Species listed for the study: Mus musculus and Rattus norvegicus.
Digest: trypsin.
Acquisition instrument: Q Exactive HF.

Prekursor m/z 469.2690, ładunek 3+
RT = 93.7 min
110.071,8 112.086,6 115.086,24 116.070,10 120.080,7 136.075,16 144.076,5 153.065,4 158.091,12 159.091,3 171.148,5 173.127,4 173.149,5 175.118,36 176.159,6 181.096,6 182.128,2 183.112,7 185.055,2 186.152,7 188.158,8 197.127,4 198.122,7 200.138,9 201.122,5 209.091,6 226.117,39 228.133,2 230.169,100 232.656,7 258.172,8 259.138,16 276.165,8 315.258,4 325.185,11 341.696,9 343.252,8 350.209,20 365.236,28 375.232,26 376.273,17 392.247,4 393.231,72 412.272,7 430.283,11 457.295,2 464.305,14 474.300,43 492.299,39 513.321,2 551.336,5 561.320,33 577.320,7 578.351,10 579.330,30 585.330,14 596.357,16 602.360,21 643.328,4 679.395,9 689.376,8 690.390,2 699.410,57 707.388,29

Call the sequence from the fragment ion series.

Given a precursor m/z of 469.2690 and a charge of 3+, the neutral mass equals 1404.785 Da.

The y series goes from the C-terminus, and its starting value is water plus a proton (19.018):
y1 175.118: +156.100 = R
y2 276.165: +101.047 = T
y3 375.232: +99.067 = V
y4 474.300: +99.068 = V
y5 602.360: +128.060 = Q
y6 699.410: +97.050 = P
MH+ exceeds the last y ion by 706.38, corresponding to a gap that this step does not resolve

b series read N-terminus first; origin at a proton (1.007):
b1 393.231: +392.224 = Y with the terminal +229.16
b2 492.299: +99.068 = V
b3 579.330: +87.031 = S
b4 707.388: +128.058 = Q

The spectrum matches [+229.1629]-YVSQPQVVTR, whose calculated mass is 1404.793 Da.

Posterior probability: 99%
Peak assignments:
m/z 112.086: imm R-NH3
m/z 136.075: imm Y
m/z 158.091: y1-NH3
m/z 173.127: internal VT-CO
m/z 175.118: y1
m/z 183.112: internal VT-H2O
m/z 198.122: internal QP-CO
m/z 200.138: internal QV-CO
m/z 201.122: internal VT
m/z 226.117: internal QP
m/z 228.133: internal QV
m/z 230.169: tag ion
m/z 259.138: y2-NH3
m/z 276.165: y2
m/z 325.185: internal PQV
m/z 341.696: y6-NH3²⁺
m/z 350.209: y6²⁺
m/z 365.236: a1
m/z 375.232: y3
m/z 393.231: b1
m/z 464.305: a2
m/z 474.300: y4
m/z 492.299: b2
m/z 551.336: a3
m/z 561.320: b3-H2O
m/z 579.330: b3
m/z 585.330: y5-NH3
m/z 602.360: y5
m/z 679.395: a4
m/z 689.376: b4-H2O
m/z 699.410: y6
m/z 707.388: b4